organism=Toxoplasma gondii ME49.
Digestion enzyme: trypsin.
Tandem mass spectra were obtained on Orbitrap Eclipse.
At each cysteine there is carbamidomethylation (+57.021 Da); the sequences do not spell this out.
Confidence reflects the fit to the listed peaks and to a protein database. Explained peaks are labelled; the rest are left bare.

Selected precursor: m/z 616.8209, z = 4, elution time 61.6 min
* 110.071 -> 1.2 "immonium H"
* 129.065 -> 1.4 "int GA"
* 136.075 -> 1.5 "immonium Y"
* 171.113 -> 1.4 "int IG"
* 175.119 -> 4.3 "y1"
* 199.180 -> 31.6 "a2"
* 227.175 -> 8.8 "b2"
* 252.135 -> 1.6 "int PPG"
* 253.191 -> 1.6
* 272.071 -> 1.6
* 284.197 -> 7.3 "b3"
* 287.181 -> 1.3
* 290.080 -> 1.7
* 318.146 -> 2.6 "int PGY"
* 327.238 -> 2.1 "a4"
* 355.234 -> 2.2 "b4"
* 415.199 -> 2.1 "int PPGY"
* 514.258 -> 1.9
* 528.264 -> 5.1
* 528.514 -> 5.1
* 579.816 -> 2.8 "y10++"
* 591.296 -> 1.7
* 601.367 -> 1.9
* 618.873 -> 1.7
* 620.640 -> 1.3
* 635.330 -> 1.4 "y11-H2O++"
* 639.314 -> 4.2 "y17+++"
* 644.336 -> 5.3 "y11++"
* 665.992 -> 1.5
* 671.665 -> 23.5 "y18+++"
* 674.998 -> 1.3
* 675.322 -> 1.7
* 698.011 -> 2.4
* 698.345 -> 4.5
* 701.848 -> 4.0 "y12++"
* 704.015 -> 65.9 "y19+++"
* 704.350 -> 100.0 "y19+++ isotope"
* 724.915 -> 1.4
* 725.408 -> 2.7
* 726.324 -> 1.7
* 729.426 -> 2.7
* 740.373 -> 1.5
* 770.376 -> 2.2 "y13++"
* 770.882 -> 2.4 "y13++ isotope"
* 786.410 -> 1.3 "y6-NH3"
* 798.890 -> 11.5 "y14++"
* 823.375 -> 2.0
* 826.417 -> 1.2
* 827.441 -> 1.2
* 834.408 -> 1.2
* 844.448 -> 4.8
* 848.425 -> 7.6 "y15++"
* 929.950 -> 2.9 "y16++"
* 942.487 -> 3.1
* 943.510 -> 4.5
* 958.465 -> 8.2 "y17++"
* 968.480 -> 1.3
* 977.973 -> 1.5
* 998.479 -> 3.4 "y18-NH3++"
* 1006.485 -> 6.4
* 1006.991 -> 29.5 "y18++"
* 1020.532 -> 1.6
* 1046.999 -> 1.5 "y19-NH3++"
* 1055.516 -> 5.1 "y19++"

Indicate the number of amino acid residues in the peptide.
It has 23 residues.

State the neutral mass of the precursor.
That works out to 2463.254 Da: (m/z − 1.00728) × 4.

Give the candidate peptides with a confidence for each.
LIGAPPGYVGHDEGGQLTEEIRR
Chance of being right: 99%